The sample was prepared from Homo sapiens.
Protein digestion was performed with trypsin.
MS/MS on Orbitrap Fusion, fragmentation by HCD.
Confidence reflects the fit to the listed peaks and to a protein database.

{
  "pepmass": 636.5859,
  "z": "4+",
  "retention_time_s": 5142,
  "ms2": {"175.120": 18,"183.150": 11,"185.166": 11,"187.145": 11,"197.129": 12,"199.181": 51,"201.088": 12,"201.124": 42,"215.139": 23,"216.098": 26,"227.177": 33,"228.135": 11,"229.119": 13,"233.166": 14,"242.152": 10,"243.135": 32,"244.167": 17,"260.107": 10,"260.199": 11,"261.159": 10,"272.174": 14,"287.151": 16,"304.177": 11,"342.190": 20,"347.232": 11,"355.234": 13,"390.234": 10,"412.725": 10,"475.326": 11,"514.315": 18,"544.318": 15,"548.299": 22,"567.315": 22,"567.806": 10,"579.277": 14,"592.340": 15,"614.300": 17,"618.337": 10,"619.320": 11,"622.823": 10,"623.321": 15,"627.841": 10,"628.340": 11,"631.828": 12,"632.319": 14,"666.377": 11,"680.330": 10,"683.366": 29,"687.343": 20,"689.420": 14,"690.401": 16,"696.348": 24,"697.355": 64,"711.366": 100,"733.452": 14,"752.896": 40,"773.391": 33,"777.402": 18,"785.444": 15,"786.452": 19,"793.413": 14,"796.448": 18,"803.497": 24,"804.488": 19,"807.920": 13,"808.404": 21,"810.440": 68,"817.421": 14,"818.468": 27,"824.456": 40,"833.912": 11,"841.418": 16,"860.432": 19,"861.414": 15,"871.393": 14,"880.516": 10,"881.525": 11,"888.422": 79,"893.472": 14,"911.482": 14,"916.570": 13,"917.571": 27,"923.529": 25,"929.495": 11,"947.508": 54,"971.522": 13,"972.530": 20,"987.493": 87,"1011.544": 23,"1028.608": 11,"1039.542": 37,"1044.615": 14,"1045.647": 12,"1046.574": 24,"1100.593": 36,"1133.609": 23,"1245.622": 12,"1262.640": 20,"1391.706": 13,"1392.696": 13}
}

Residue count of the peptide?
Residue count: 21.

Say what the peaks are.
260.199 y2+ +LK, 347.232 y3+ +S, 475.326 y4+ +K, 689.420 y6+ +DV, 818.468 y7+ +E, 947.508 y8+ +E, 1046.574 y9+ +V, 1133.609 y10+ +S, 567.315 y10++, 1262.640 y11+ +E, 631.828 y11++, 1391.706 y12+ +E, 696.348 y12++, 752.896 y13++ +L, 860.432 y15++ +SQ, 304.177 b2+ +FR, 548.299 b4+ +PF, 711.366 b5+ +Y, 824.456 b6+ +L, 412.725 b6++, 911.482 b7+ +S, 1039.542 b8+ +Q, 929.495 y8-H2O+, 1245.622 y11-NH3+, 622.823 y11-H2O++, 623.321 y11-NH3++, 687.343 y12-H2O++, 807.920 y14-H2O++, 808.404 y14-NH3++, 287.151 b2-NH3+, 893.472 b7-H2O+, 567.806 b9-H2O++, 1392.696 b11-H2O+, 697.355 b11-NH3++, 683.366 a5+, 1011.544 a8+, 632.319 prec-NH3++++

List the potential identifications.
FRPFYLSQLEESVEEDVKSLK (secure)
Another precursor seems to contribute: DLKPENILVDNDFHIK (3+), giving 229.119 b2+, 810.440 b7+, 888.422 y7+, 923.529 b8+, 987.493 y8+